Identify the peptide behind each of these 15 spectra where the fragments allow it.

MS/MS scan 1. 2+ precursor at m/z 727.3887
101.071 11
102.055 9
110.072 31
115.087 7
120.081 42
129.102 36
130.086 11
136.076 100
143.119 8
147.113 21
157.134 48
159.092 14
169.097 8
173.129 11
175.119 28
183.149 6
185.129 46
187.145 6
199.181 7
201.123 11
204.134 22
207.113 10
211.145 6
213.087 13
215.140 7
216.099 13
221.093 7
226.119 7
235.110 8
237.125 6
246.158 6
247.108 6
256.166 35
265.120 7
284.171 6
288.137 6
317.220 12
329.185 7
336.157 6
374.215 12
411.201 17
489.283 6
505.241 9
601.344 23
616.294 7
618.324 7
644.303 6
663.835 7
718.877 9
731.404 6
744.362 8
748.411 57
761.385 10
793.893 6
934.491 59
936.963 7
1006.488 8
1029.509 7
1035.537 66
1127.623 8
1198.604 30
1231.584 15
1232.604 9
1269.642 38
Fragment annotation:
mz,ion
101.071,imm(Q)
120.081,imm(F)
136.076,imm(Y)
157.134,a2+
159.092,imm(W)
175.119,y1+
185.129,b2+
207.113,int. AY-CO
235.110,int. AY
237.125,int. YT-CO
246.158,y2+
247.108,int. YT-H2O
256.166,b3+
265.120,int. YT
288.137,int. TW
336.157,int. AYT
374.215,y3+
601.344,y5+
718.877,parent-NH3++
748.411,y6+
934.491,y7+
1035.537,y8+
1198.604,y9+
1269.642,y10+
Candidates, best first: {"AIAYTWFNLQAR": "99%"}
Elemental formula: C69H100N18O17
Monoisotopic mass: 1452.7514 Da
Precursor error: +7.9 ppm
Intensity explained: 62%
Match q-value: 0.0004

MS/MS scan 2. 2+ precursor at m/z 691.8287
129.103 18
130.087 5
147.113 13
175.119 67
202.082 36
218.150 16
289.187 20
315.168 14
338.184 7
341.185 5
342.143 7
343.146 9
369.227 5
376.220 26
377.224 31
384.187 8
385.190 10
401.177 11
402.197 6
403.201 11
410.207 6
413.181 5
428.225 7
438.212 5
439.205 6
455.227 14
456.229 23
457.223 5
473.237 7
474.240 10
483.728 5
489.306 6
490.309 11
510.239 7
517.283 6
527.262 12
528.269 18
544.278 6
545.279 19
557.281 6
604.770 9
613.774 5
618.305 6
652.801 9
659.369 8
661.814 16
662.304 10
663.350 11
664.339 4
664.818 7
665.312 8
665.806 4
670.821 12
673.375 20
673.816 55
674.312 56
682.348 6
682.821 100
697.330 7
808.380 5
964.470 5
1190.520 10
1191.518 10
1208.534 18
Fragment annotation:
mz,ion
175.119,y1+
401.177,b3+
557.281,b4+
604.770,b9++
618.305,y9-H2O++
682.821,parent-H2O++
697.330,y5+
964.470,y7-H2O+
1190.520,b9-H2O+
1191.518,b9-H2O+ 13C
1208.534,b9+
Candidates, best first: {"ERDREPYFDR": "90%"}
Elemental formula: C59H87N19O20
Monoisotopic mass: 1381.6375 Da
Precursor error: +3.9 ppm
Intensity explained: 28%
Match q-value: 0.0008

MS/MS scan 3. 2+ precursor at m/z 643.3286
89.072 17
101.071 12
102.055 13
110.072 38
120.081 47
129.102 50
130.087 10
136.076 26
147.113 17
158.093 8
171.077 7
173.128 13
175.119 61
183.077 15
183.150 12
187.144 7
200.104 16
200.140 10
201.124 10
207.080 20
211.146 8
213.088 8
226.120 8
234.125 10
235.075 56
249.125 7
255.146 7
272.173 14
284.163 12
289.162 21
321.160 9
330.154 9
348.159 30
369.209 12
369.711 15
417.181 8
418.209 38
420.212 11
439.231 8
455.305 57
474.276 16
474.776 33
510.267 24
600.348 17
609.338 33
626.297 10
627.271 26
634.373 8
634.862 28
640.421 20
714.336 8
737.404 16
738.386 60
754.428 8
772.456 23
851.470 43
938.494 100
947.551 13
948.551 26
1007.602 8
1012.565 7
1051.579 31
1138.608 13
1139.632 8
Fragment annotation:
mz,ion
102.055,imm(E)
136.076,imm(Y)
158.093,y1-NH3+
171.077,b2-CH4SO+
173.128,int. SL-CO
175.119,y1+
201.124,int. SL
207.080,a2+
235.075,b2+
284.163,b3-CH4SO+
348.159,b3+
417.181,b4-H2O+
439.231,y3+
510.267,y4+
609.338,y5+
738.386,y6+
851.470,y7+
938.494,y8+
1051.579,y9+
1138.608,y10+
Candidates, best first: {"M(ox)SLSLEVATYR": "99%"}
Elemental formula: C55H92N14O19S
Monoisotopic mass: 1284.6384 Da
Precursor error: +3.3 ppm
Intensity explained: 43%
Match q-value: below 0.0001

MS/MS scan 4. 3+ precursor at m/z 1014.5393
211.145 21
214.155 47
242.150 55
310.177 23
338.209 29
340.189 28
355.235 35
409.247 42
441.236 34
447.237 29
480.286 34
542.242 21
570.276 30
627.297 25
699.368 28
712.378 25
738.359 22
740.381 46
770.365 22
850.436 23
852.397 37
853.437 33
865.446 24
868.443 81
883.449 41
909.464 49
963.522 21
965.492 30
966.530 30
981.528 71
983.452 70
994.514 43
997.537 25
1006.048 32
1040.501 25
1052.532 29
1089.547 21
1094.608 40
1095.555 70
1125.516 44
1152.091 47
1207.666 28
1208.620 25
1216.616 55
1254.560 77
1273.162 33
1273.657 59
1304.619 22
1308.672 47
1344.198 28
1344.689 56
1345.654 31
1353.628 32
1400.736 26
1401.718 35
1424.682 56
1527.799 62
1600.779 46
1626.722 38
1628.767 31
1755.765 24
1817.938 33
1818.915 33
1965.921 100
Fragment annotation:
mz,ion
214.155,a2+
242.150,b2+
310.177,y2+
338.209,b3-NH3+
355.235,b3+
409.247,b4-NH3+
480.286,b5-NH3+
909.464,y16++
966.530,b19++
994.514,y18++
1095.555,y20++
1152.091,y21++
1207.666,b12-NH3+
1216.616,y22++
1273.162,y23++
1273.657,y23++ 13C
1304.619,y11+
1308.672,y24++
1344.198,y25++
1344.689,y25++ 13C
1400.736,y26++
1817.938,y16+
Candidates, best first: {"QLLAALEISDAVGPVFLGHRDELEGTYK": "90%"}
Elemental formula: C137H217N35O43
Monoisotopic mass: 3040.5870 Da
Precursor error: +3.0 ppm
Intensity explained: 36%
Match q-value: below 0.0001

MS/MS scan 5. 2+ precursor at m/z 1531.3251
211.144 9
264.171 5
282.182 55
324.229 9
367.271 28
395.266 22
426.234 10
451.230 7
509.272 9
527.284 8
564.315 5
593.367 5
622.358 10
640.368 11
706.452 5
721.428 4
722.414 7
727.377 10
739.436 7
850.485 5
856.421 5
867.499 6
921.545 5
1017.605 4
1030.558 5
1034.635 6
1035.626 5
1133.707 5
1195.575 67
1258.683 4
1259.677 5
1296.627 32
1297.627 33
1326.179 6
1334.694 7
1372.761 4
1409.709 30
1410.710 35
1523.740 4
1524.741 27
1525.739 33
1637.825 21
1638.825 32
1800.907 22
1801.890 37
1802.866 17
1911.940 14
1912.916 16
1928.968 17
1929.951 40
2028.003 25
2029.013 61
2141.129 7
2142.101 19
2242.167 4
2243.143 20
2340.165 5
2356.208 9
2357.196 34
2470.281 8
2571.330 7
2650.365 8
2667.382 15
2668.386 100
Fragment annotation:
mz,ion
264.171,b3-H2O+
282.182,b3+
324.229,int. PLI
367.271,a4+
395.266,b4+
426.234,int. PTLN
451.230,y3+
527.284,int. PTLNT
564.315,y4+
593.367,b6+
640.368,int. PTLNTI
706.452,b7+
727.377,y5+
856.421,y6+
921.545,b9+
1017.605,b10-NH3+
1034.635,b10+
1133.707,b11+
1195.575,y9+
1296.627,y10+
1297.627,y10+ 13C
1409.709,y11+
1410.710,y11+ 13C
1524.741,y12+
1525.739,y12+ 13C
1637.825,y13+
1638.825,y13+ 13C
1800.907,y14+
1911.940,y15-NH3+
1928.968,y15+
2028.003,y16+
2141.129,y17+
2242.167,y18+
2356.208,y19+
2650.365,y22-NH3+
2667.382,y22+
Candidates, best first: {"APLIPTLNTIVQYLDLTPNQEYLFER": "99%"}
Elemental formula: C142H221N33O42
Monoisotopic mass: 3060.6172 Da
Precursor error: +6.0 ppm
Intensity explained: 58%
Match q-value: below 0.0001

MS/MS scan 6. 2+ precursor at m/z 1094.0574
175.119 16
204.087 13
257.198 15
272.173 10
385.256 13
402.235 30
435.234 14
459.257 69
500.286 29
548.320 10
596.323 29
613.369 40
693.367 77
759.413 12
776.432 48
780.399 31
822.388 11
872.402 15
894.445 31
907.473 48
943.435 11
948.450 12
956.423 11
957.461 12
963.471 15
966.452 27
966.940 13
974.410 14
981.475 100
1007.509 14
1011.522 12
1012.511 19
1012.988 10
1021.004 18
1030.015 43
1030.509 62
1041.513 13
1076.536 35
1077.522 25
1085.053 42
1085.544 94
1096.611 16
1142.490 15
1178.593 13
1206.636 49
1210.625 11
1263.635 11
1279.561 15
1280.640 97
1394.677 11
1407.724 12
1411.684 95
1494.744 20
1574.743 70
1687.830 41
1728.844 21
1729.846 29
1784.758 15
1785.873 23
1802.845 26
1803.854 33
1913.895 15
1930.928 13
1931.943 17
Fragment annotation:
mz,ion
257.198,b2+
385.256,b3+
402.235,y4+
459.257,y5+
500.286,b4+
596.323,y6+
613.369,b5+
693.367,y7+
759.413,b6-NH3+
776.432,b6+
780.399,y8+
894.445,y9+
907.473,b7+
963.471,y10-H2O+
981.475,y10+
1021.004,b18++
1030.015,y18++
1030.509,y18++ 13C
1076.536,b8-NH3+
1085.053,parent-H2O++
1085.544,parent-NH3++
1206.636,b9+
1280.640,y12+
1407.724,b11+
1411.684,y13+
1494.744,b12+
1574.743,y14+
1687.830,y15+
1728.844,b14+
1729.846,b14+ 13C
1785.873,b15+
1802.845,y16+
1803.854,y16+ 13C
1913.895,y17-NH3+
1930.928,y17+
1931.943,y17+ 13C
Candidates, best first: {"KKQDLYMWLSNSPHGPSAK": "99%"}
Elemental formula: C98H151N27O28S
Monoisotopic mass: 2186.0943 Da
Precursor error: +2.7 ppm
Intensity explained: 79%
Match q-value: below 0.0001

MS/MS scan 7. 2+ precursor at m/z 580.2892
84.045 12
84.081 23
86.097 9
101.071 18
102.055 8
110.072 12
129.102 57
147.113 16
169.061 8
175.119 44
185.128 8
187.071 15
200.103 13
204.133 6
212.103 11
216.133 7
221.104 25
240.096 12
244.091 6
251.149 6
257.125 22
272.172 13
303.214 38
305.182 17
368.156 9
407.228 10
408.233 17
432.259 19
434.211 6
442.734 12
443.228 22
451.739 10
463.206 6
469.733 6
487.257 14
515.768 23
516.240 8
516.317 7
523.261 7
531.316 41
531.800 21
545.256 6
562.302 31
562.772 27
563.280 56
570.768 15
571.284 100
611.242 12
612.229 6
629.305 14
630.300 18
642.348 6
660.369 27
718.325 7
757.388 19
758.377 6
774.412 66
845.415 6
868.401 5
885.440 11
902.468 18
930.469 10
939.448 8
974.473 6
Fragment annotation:
mz,ion
84.045,imm(E-H2O)
84.081,imm(K-NH3)
101.071,imm(Q)
102.055,a1+
169.061,b2-H2O+
175.119,y1+
187.071,b2+
200.103,int. AQ
240.096,b3-H2O+
244.091,int. NE
257.125,int. GAQ
303.214,y2+
368.156,b4-H2O+
432.259,y3+
442.734,y7-H2O++
443.228,y7-NH3++
451.739,y7++
487.257,y8++
515.768,y9++
571.284,parent-H2O++
611.242,b6-H2O+
612.229,b6-NH3+
660.369,y5+
757.388,y6-NH3+
774.412,y6+
885.440,y7-NH3+
902.468,y7+
Candidates, best first: {"EGAQNEVEKR": "99%"}
Elemental formula: C46H78N16O19
Monoisotopic mass: 1158.5629 Da
Precursor error: +0.8 ppm
Intensity explained: 52%
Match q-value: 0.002

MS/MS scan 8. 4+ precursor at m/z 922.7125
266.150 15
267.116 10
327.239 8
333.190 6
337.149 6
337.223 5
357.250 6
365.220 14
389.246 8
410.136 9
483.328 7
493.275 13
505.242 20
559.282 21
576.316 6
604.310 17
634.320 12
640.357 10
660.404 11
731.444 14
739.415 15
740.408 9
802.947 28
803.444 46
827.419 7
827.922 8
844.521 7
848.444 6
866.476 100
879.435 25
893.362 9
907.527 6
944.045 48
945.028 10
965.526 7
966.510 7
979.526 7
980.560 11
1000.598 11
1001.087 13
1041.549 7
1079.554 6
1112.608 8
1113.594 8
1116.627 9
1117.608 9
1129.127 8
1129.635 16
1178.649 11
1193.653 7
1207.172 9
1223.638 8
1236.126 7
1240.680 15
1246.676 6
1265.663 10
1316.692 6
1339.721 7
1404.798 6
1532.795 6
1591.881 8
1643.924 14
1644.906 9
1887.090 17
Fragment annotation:
mz,ion
389.246,y3+
634.320,b7+
660.404,y6+
731.444,y7+
844.521,y8+
966.510,y19-H2O++
1116.627,y11+
Candidates, best first: {"YGSAAALPSNSFTSGDIVGLYDAANEGSQLATGILTR": "60%"}

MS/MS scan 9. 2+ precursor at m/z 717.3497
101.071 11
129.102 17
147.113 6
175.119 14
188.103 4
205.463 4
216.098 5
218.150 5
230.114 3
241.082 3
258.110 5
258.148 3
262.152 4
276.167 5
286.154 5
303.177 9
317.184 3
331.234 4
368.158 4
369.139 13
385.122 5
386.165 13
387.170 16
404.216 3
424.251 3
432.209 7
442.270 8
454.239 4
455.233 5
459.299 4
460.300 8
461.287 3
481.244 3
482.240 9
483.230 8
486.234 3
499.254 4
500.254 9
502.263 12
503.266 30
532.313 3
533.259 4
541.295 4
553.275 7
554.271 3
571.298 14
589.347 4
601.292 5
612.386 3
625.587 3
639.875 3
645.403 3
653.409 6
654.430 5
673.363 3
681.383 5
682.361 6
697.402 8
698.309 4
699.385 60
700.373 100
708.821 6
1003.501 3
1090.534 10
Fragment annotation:
mz,ion
101.071,imm(Q)
129.102,y1-H2O+
147.113,y1+
188.103,a2+
216.098,b2+
258.148,y2-H2O+
404.216,y3+
502.263,y8++
532.313,y4+
601.292,y10-NH3++
645.403,y5+
708.821,parent-NH3++
1003.501,y8+
1090.534,y9+
Candidates, best first: {"NTQSNEDLKQEK": "90%"}
Elemental formula: C57H96N18O25
Monoisotopic mass: 1432.6794 Da
Precursor error: +3.8 ppm
Intensity explained: 16%
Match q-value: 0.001

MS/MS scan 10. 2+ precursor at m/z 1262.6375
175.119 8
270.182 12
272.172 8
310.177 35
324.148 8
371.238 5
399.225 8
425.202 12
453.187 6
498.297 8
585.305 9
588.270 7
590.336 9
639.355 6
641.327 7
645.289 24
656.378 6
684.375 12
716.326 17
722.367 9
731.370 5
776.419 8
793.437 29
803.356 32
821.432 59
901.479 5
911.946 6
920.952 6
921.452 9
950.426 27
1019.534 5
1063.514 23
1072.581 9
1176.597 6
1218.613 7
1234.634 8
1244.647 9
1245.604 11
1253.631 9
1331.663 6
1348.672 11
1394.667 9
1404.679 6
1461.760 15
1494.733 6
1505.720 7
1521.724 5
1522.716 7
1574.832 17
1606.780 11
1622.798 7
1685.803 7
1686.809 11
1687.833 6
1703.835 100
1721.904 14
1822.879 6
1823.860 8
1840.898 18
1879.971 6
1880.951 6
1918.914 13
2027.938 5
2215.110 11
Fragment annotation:
mz,ion
270.182,b3+
310.177,y2+
324.148,int. WH
399.225,int. GLVE
425.202,y3+
453.187,int. EWH
498.297,b5+
588.270,y4+
641.327,int. PTTNNI
645.289,y5+
656.378,a6+
684.375,b6+
716.326,y6+
722.367,b13-H2O++
731.370,b13++
793.437,a7+
803.356,y7+
821.432,b7+
911.946,y16-H2O++
920.952,y16++
921.452,y16++ 13C
950.426,y8+
1019.534,b9+
1063.514,y9+
1176.597,y10+
1234.634,b11+
1253.631,parent-H2O++
1331.663,b12-NH3+
1348.672,b12+
1404.679,y12+
1461.760,b13+
1505.720,y13+
1574.832,b14+
1606.780,y14+
1685.803,y15-H2O+
1686.809,y15-NH3+
1703.835,y15+
1721.904,b15+
1822.879,y16-H2O+
1823.860,y16-NH3+
1840.898,y16+
1879.971,b17+
2215.110,b20+
Candidates, best first: {"VGLVEWHPTTNNILFSAGYDYK": "98%"}
Elemental formula: C118H170N28O34
Monoisotopic mass: 2523.2434 Da
Precursor error: +6.7 ppm
Intensity explained: 80%
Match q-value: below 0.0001

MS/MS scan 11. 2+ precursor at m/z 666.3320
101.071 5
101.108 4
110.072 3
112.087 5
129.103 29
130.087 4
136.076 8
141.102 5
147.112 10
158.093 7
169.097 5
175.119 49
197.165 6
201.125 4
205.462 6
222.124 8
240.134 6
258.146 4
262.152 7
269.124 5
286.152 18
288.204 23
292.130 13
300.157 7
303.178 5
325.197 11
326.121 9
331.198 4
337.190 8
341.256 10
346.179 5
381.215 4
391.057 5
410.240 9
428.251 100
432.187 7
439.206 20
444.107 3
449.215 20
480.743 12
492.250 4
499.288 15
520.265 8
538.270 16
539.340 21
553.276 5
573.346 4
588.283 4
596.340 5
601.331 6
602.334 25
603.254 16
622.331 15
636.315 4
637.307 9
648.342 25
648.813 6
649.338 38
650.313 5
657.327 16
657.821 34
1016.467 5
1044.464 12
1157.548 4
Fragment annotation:
mz,ion
101.071,imm(Q)
101.108,a1+
112.087,imm(R-NH3)
158.093,y1-NH3+
175.119,y1+
240.134,b2-NH3+
288.204,y2+
480.743,y7++
573.346,y4+
657.327,parent-H2O++
657.821,parent-NH3++
1016.467,a8+
1044.464,b8+
1157.548,b9+
Candidates, best first: {"KQDEEERELR": "90%"}
Elemental formula: C53H90N18O22
Monoisotopic mass: 1330.6477 Da
Precursor error: +1.3 ppm
Intensity explained: 24%
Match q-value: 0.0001

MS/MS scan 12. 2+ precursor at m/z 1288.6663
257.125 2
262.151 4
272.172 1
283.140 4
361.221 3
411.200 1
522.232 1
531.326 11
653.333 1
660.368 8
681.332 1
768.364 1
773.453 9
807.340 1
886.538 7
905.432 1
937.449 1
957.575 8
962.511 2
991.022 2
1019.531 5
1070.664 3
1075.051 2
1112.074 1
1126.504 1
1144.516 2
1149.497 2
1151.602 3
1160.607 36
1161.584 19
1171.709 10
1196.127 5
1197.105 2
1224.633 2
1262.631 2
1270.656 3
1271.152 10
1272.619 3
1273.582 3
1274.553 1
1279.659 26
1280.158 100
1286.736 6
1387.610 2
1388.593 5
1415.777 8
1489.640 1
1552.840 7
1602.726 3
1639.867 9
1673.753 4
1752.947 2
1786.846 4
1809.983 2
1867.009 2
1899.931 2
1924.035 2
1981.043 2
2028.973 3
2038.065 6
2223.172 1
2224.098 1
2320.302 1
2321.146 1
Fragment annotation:
mz,ion
257.125,b3+
262.151,y2+
283.140,int. PGQ
361.221,y3+
411.200,b5+
522.232,b6-NH3+
531.326,y5+
660.368,y6+
773.453,y7+
807.340,b11-NH3+
886.538,y8+
937.449,b12+
957.575,y9+
962.511,y19++
991.022,y20++
1019.531,y21++
1070.664,y10+
1075.051,y22-NH3++
1112.074,y23++
1144.516,b14-NH3+
1151.602,y24-H2O++
1160.607,y24++
1171.709,y11+
1196.127,y25++
1224.633,y26++
1279.659,parent-H2O++
1280.158,parent-NH3++
1286.736,y12+
1387.610,b16-H2O+
1388.593,b16-NH3+
1415.777,y13+
1489.640,b17-NH3+
1552.840,y14+
1602.726,b18-NH3+
1639.867,y15+
1673.753,b19-NH3+
1752.947,y16+
1786.846,b20-NH3+
1809.983,y17+
1867.009,y18+
1899.931,b21-NH3+
1924.035,y19+
1981.043,y20+
2028.973,b22-NH3+
2038.065,y21+
Candidates, best first: {"QGAPGQGGGGGLSHEDTLALLEGLVSR": "99%"}
Elemental formula: C108H178N34O39
Monoisotopic mass: 2575.2990 Da
Precursor error: +7.4 ppm
Intensity explained: 85%
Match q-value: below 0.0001

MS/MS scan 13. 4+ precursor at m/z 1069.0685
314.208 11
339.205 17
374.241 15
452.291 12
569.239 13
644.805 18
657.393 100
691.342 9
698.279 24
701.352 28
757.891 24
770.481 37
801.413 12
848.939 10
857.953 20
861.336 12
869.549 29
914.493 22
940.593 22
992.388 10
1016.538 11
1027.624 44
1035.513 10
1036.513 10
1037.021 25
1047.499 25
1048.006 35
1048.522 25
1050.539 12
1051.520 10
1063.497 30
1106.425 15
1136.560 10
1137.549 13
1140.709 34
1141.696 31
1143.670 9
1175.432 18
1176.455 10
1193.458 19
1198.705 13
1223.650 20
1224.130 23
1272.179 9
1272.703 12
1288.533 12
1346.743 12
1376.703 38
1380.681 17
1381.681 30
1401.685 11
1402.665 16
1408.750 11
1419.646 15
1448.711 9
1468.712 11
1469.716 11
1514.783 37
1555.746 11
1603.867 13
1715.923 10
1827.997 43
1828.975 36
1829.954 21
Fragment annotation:
mz,ion
314.208,b3+
339.205,int. LQP
374.241,y3+
452.291,int. PQLI
569.239,int. PPNME
657.393,y6+
770.481,y7+
801.413,b14++
848.939,b15-H2O++
857.953,b15++
869.549,y8+
914.493,b16++
940.593,y9+
1027.624,y10+
1140.709,y11+
1376.703,b12+
1401.685,b24-NH3++
1827.997,b16+
1829.954,y32-H2O++
Candidates, best first: {"SLLPADC(cam)QIHLQPQLIPPNMEEYMNSLLSAVLPSVLNK": "90%"}
Elemental formula: C190H310N48O57S3
Monoisotopic mass: 4272.1997 Da
Precursor error: +10.6 ppm
Intensity explained: 40%
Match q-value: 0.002

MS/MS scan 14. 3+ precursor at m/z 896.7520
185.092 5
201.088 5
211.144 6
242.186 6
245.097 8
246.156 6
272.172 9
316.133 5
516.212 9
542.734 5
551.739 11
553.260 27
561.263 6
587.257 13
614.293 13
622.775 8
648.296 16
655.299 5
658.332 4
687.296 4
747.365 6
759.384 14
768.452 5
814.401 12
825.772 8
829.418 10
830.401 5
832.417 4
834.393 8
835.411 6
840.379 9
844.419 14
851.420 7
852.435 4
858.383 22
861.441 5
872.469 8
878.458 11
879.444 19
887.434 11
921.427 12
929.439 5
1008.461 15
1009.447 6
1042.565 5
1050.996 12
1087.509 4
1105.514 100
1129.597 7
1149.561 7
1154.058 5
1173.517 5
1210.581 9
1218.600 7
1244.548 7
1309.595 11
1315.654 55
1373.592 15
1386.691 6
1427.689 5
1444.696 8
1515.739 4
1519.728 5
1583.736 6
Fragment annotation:
mz,ion
185.092,int. PS
201.088,b2+
211.144,int. LP
245.097,int. PM(ox)
246.156,y2+
316.133,int. PM(ox)A
516.212,int. PM(ox)AAE
542.734,b9-H2O++
551.739,b9++
553.260,y11++
561.263,y5+
587.257,b10++
614.293,b5+
622.775,b11++
648.296,y6+
658.332,y13++
687.296,b12++
747.365,y7+
834.393,y8+
840.379,b7-H2O+
858.383,b7+
921.427,y9+
1008.461,y10+
1087.509,y11-H2O+
1105.514,y11+
1173.517,b10+
1218.600,y12+
1244.548,b11+
1309.595,b12-CH4SO+
1315.654,y13+
1373.592,b12+
1444.696,y14+
1515.739,y15+
1519.728,b14-CH4SO+
1583.736,b14+
Candidates, best first: {"EAYHLPM(ox)PM(ox)AAEPLPSSSVSGEEAR": "99%"}
Elemental formula: C114H178N30O41S2
Monoisotopic mass: 2687.2207 Da
Precursor error: +5.0 ppm
Intensity explained: 66%
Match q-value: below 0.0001

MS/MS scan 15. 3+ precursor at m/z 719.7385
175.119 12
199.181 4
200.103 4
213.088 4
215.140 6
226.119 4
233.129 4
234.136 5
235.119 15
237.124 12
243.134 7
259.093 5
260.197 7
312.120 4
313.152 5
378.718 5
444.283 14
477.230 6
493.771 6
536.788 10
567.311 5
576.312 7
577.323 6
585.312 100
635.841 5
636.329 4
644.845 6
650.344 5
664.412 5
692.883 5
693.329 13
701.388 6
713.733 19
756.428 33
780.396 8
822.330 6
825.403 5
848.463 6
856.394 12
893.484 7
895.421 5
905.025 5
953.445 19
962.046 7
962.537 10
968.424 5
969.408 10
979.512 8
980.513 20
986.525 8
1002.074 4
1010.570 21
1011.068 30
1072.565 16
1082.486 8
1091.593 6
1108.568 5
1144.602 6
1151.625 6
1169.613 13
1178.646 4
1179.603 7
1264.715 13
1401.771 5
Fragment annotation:
mz,ion
213.088,int. PD
215.140,int. TI
235.119,b2+
260.197,y2+
313.152,int. PGGT
378.718,y8++
444.283,y4+
585.312,b10-H2O++
635.841,b11-H2O++
636.329,b11-NH3++
644.845,b11++
701.388,b12++
713.733,parent-H2O+++
756.428,y8+
848.463,b16-H2O++
962.046,y18++
1010.570,y19++
1011.068,y19++ 13C
1401.771,b12+
Candidates, best first: {"HPDLVRPLQMTIPGGTPSLK": "90%"}
Elemental formula: C96H161N27O27S
Monoisotopic mass: 2156.1776 Da
Precursor error: +7.4 ppm
Intensity explained: 46%
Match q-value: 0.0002

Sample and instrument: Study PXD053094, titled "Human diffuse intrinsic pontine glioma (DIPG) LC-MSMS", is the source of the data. Derived from Homo sapiens. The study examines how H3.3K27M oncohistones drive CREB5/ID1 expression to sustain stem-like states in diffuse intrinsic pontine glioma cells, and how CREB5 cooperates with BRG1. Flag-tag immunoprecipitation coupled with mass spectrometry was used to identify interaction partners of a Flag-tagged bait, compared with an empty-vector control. Recorded for this sample: material: anti-Flag immunoprecipitate from whole-cell lysate; extract: Flag affinity pull-down, SDS-PAGE gel bands. Enzyme used for proteolysis: trypsin. Fragmentation was carried out by HCD, with Q Exactive HF as the instrument.